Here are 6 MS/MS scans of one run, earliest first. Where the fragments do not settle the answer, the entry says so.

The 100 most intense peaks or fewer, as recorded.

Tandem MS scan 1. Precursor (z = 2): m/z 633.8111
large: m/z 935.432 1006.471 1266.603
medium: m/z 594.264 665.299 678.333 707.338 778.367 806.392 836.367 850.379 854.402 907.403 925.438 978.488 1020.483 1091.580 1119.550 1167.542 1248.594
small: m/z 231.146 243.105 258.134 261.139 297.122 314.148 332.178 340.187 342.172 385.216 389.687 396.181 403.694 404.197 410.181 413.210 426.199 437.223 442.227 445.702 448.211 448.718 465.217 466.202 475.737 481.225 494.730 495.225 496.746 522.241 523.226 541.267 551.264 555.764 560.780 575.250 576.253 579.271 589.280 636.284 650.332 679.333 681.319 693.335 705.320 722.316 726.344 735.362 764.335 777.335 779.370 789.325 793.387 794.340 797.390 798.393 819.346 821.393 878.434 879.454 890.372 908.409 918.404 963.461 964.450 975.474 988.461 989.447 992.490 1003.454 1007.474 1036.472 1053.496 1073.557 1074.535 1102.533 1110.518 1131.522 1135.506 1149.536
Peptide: VGGQAGAHGAEALE (confidence 99%)
Fragment assignments:
  314.148 internal GGQA
  332.178 y3
  342.172 b4
  403.694 b10^2+
  413.210 b5
  494.730 b12-H2O^2+
  495.225 b12-NH3^2+
  541.267 b7
  555.764 y12^2+
  589.280 y6
  678.333 b8
  679.333 b8 iso1
  726.344 y7
  735.362 b9
  797.390 y8
  798.393 y8 iso1
  806.392 b10
  854.402 y9
  918.404 b11-NH3
  925.438 y10
  935.432 b11
  988.461 b12-H2O
  989.447 b12-NH3
  1006.471 b12
  1007.474 b12 iso1
  1036.472 y11-NH3
  1053.496 y11
  1102.533 b13-NH3
  1110.518 y12
  1119.550 b13
  1149.536 y13-H2O
  1167.542 y13
  1266.603 prec

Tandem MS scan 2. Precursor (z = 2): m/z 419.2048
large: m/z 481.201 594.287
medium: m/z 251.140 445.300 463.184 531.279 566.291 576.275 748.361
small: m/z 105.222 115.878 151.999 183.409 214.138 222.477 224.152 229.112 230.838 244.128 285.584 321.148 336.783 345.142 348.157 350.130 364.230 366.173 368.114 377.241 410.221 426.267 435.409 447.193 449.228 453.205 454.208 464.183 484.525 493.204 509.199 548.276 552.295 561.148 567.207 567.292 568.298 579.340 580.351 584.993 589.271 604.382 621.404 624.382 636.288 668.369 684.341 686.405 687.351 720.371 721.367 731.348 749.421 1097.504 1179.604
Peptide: none found

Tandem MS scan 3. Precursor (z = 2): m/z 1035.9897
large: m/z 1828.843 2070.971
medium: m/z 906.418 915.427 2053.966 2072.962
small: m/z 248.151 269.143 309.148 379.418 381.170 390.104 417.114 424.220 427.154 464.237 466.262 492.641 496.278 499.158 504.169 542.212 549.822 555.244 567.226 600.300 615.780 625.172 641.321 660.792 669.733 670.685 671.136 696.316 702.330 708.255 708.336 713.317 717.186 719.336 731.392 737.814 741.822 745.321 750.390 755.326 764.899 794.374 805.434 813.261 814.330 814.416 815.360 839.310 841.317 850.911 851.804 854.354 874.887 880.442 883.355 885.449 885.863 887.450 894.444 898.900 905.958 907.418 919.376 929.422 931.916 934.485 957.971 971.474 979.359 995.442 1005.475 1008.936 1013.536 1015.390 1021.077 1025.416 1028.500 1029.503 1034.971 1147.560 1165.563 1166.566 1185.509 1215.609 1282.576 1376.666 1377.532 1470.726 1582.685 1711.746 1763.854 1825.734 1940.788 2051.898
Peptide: EIPPADLSDQVPDTESETK (confidence 65%)
Fragment assignments:
  464.237 y4
  615.780 y11-H2O^2+
  906.418 y8
  907.418 y8 iso1
  971.474 y18^2+
  1005.475 y9
  1147.560 b11-H2O
  1165.563 b11
  1166.566 b11 iso1
  1828.843 y17
  2070.971 prec

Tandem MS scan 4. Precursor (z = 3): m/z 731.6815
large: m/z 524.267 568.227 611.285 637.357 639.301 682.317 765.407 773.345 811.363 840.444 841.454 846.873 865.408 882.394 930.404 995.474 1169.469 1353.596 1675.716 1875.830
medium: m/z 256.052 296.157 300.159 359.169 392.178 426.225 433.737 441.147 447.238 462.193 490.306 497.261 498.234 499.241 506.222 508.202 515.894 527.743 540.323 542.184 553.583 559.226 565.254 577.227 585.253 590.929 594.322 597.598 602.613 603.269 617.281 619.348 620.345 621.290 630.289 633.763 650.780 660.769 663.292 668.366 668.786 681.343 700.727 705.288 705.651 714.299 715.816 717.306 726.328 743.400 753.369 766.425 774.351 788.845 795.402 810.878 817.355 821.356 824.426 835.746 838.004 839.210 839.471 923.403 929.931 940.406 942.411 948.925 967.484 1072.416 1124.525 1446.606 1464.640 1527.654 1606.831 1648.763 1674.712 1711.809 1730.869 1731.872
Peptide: ALPPNTSNAEENDPPTVELQG (confidence 90%)
Fragment assignments:
  300.159 y3-NH3
  594.322 b6
  681.343 b7
  743.400 y7
  795.402 b8
  840.444 y8
  841.454 y8 iso1
  967.484 a10
  995.474 b10
  1124.525 b11
  1353.596 b13
  1648.763 b16

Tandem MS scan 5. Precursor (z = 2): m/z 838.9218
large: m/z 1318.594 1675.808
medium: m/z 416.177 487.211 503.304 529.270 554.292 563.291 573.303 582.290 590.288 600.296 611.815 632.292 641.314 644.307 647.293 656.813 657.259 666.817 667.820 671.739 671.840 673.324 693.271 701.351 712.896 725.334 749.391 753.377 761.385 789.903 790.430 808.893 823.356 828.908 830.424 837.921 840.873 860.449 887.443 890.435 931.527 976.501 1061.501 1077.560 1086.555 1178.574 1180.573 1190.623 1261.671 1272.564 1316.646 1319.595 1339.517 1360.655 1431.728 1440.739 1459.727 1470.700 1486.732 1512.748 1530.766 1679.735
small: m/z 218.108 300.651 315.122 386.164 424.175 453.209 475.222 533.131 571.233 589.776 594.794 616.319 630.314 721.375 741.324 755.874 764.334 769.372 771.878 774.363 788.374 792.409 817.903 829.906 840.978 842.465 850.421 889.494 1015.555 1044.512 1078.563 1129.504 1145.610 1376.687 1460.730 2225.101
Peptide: TAQDALTSVKESEVAQ (confidence 99%)
Fragment assignments:
  386.164 internal AQDA
  416.177 b4
  487.211 b5
  582.290 b6-H2O
  600.296 b6
  616.319 b12^2+
  671.840 b13-H2O^2+
  701.351 b7
  721.375 b14-H2O^2+
  788.374 b8
  887.443 b9
  976.501 y9
  1015.555 b10
  1077.560 y10
  1078.563 y10 iso1
  1190.623 y11
  1261.671 y12
  1360.655 b13
  1376.687 y13
  1431.728 a14
  1459.727 b14
  1460.730 b14 iso1
  1486.732 y14-H2O
  1512.748 b15-H2O
  1530.766 b15

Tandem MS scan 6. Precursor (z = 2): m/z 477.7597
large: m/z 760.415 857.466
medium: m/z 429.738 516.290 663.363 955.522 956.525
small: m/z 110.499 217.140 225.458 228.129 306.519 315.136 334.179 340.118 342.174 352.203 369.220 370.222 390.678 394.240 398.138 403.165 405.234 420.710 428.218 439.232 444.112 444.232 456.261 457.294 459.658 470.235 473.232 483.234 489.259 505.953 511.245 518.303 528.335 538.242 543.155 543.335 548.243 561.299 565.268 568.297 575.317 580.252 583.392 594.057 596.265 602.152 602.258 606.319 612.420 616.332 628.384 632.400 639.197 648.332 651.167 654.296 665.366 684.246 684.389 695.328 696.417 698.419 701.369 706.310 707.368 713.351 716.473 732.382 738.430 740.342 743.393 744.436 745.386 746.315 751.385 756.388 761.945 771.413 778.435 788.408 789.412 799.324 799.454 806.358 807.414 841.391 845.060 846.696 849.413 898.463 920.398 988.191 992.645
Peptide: PPPFFPPR (confidence 95%)
Fragment assignments:
  352.203 y3-NH3
  369.220 y3
  439.232 b4
  516.290 y4
  568.297 b5-H2O
  663.363 y5
  743.393 y6-NH3
  760.415 y6
  857.466 y7

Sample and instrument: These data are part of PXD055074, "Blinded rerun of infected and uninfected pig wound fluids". Sample source (organism): Sus scrofa domesticus. Wound fluid from dressings; 500 µg protein in 6 M urea/RapiGest, 30 kDa filtrate kept as peptidome, C18 spin column cleanup; Evosep One, 15 cm C18, 30 samples/day, timsTOF HT DDA-PASEF. Experimental condition: material: wound fluid from dressing; time: 24 hours post infection (day 1); extract: endogenous peptides (30 kDa filtrate). The enzyme used for digestion was trypsin. Instrument | timsTOF HT.